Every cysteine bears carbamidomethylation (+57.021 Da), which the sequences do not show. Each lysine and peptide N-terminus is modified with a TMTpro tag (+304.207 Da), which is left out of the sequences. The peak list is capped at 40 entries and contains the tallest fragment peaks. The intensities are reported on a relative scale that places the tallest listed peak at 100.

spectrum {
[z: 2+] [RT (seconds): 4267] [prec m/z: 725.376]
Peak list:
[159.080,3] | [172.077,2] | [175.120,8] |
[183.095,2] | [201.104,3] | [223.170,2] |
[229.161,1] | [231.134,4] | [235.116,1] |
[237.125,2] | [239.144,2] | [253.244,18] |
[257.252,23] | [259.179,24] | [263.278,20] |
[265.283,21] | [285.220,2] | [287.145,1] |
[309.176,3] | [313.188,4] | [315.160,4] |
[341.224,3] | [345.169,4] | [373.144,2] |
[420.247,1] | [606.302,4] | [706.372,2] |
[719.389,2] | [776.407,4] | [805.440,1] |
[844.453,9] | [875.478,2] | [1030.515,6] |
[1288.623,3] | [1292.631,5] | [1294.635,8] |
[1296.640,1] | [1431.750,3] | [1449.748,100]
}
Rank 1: DADIGVAEAER, probability 90%
Modified residues: only the fixed ones | Formula: C54[13C]7H101N15[15N]2O23 | Theoretical neutral mass: 1448.7432 Da | Intensity explained: 44% | Bond coverage: 6 of 10 | Neutral mass: 1448.737 Da
Annotation:
175.120  y1
420.247  b1
606.302  b3
719.389  b4
776.407  b5
844.453  y8
875.478  b6
1030.515  y10
1449.748  precursor

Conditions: Sample source (organism): Cricetulus griseus. Recorded for this sample: run type: fraction series; strain: CHO-K1 GS; material: cells; extract: tryptic peptides, high pH reversed-phase fraction; fraction: fraction 1. Digestion was done with trypsin. For these measurements the instrument was timsTOF Pro.